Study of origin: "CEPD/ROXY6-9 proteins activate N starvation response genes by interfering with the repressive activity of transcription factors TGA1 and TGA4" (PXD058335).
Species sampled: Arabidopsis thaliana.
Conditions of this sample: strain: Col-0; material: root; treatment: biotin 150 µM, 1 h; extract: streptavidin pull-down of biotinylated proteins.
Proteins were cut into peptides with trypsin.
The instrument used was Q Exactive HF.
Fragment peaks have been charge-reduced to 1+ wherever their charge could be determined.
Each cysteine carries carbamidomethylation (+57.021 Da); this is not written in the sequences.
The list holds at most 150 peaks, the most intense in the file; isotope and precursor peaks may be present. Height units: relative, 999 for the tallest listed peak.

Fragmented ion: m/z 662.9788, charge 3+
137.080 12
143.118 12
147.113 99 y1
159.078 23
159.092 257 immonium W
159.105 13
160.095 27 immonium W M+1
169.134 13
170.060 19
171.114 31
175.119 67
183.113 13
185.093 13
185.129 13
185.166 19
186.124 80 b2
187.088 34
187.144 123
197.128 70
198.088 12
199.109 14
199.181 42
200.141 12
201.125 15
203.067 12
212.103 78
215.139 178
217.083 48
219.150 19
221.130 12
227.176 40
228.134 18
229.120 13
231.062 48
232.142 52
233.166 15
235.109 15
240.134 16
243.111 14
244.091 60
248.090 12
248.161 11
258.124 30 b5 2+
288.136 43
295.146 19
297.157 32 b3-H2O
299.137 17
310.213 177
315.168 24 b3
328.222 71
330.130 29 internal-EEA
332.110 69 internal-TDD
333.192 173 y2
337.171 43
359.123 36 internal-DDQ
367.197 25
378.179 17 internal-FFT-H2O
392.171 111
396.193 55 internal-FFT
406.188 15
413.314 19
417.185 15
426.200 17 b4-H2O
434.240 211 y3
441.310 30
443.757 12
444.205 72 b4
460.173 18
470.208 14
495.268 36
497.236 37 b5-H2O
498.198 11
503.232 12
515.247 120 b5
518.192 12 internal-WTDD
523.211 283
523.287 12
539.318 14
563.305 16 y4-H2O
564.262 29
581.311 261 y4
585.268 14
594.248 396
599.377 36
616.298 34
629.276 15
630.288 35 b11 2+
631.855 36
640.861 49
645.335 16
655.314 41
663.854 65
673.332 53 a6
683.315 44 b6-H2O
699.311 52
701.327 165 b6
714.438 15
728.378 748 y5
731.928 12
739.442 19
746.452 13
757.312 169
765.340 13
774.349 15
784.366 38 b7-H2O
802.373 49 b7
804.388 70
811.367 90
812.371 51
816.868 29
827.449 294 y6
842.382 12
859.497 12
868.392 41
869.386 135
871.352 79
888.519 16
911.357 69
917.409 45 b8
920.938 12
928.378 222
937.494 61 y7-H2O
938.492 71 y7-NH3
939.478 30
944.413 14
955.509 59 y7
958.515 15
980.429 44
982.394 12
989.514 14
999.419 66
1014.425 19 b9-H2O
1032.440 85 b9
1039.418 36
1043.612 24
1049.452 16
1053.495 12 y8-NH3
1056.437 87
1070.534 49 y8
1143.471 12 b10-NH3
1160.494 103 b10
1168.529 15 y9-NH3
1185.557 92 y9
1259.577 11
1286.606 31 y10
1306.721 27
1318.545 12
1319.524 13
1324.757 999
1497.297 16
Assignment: GKEEAWTDDQVFFTWK
Match confidence: near certain, 99%
Alternative assignments: -
Elemental formula: C93H127N21O28 | Calculated mass: 1985.9159 Da | Precursor error: -0.7 ppm | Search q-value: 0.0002